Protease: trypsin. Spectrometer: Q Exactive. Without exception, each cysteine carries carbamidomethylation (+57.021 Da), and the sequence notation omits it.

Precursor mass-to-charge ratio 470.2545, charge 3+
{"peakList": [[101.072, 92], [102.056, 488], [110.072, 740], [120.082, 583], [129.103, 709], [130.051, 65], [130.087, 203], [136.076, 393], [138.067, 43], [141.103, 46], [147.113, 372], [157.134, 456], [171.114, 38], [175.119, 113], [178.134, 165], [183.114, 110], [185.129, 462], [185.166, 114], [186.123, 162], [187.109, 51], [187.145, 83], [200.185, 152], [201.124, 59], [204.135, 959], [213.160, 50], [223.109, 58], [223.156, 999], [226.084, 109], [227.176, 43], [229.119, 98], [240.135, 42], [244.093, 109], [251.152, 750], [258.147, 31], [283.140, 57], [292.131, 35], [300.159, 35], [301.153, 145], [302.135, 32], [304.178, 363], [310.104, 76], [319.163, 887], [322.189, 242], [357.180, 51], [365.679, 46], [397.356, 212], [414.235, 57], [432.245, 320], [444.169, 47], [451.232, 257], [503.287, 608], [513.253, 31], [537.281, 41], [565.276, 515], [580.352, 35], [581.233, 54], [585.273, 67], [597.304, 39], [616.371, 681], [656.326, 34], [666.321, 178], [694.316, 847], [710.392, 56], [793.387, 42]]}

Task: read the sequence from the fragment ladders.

Precursor at m/z 470.2545 and 3+, hence neutral mass 1407.742 Da.

Stepping through the y ions from the C-terminus, beginning from water plus a proton (19.018):
y1 147.113: +128.095 = K
y2 204.135: +57.022 = G
y3 319.163: +115.028 = D
y4 432.245: +113.082 = L/I
y5 503.287: +71.042 = A
y6 616.371: +113.084 = L/I
Remaining mass between the last y ion and MH+: 792.38 = a gap of unknown composition

The b-ion series, read from the N-terminus, with a start of 1.007 (one proton):
b2 251.152: +250.145 = a gap that fits H + L/I (order open)
b3 322.189: +71.037 = A
b4 451.232: +129.043 = E
b5 565.276: +114.044 = N
b6 694.316: +129.040 = E
b7 793.387: +99.071 = V

Together the steps give [gap 250.145]AENEVLALDGK, with each open stretch written as its mass. L is written for L/I.

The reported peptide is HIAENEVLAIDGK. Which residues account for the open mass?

250.145 Da is HI, whose residues add up to 250.143.
Peptide mass: 1407.736 Da (calculated).

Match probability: 99%
Ion assignments:
a2	223.156
y2	204.135
y3	319.163
b6	694.316
b2	251.152
immonium H	110.072
y1-H2O	129.103
y6	616.371
y5	503.287
b5	565.276
immonium E	102.056
int IA	185.129
int IA-CO	157.134
y1	147.113
b3-H2O	304.178
y4	432.245
b4	451.232
b3	322.189
y1-NH3	130.087
a6	666.321
y2-H2O	186.123
y3-H2O	301.153
int VL-CO	185.166
int EN-H2O	226.084
int EN	244.093
int EV	229.119
int EV-CO	201.124
y4-H2O	414.235
b5(2+)	283.140
int AIDG	357.180
y2-NH3	187.109
int VL	213.160
b7	793.387
b10-NH3(2+)	537.281
int AID	300.159
y3-NH3	302.135